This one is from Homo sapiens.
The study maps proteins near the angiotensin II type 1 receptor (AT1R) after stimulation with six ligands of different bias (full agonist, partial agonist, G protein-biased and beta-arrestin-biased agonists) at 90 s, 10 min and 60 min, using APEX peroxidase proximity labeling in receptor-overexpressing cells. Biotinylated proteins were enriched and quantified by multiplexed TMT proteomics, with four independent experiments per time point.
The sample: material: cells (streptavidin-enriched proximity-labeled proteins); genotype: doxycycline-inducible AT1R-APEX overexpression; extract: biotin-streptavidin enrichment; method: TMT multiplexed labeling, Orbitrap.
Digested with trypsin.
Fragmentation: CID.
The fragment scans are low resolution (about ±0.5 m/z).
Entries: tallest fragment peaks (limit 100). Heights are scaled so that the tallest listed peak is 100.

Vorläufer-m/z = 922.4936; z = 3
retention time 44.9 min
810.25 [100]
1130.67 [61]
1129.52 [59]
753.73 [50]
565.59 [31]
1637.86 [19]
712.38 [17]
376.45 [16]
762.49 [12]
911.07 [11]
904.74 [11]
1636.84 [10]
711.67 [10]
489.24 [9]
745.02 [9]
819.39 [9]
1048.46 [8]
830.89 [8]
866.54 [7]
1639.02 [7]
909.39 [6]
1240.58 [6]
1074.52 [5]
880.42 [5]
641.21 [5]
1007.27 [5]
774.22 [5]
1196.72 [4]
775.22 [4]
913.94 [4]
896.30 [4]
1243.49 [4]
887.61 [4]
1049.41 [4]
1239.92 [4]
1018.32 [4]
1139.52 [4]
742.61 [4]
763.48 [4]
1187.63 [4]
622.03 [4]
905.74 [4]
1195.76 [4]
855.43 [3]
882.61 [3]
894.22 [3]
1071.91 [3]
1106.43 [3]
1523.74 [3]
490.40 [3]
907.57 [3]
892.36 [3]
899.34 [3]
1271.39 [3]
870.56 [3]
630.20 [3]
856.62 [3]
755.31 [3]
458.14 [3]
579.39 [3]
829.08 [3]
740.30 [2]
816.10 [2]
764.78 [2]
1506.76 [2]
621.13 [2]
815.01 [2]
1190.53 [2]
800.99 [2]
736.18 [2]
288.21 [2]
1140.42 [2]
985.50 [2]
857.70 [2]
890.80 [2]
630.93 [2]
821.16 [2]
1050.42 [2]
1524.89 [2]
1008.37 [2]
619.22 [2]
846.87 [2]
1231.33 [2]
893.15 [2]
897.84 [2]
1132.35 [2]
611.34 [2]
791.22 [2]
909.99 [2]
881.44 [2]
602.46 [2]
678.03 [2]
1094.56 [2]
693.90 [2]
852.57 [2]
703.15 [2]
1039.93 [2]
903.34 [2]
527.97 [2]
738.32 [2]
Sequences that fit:
- [+229.1629]-VVYDLDNPNYTIPEEGDILK[+229.1629]	99%
Modifications: a TMT 6/10/11-plex tag on the N-terminus and a TMT 6/10/11-plex tag on K20; Calculated monoisotopic mass: 2764.4577 Da; Matched intensity: 32%; Bonds covered: 8 of 19; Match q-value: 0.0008; Organism: Homo sapiens
Matched peaks:
489.24 y2
490.40 y2+i
565.59 y8²⁺
602.46 y3
711.67 b10²⁺
745.02 y11-H2O²⁺
753.73 y11²⁺
762.49 b11²⁺
819.39 b5
1048.46 b7
1049.41 b7+i
1129.52 y8
1506.76 y11
1523.74 b11
1524.89 b11+i
1636.84 b12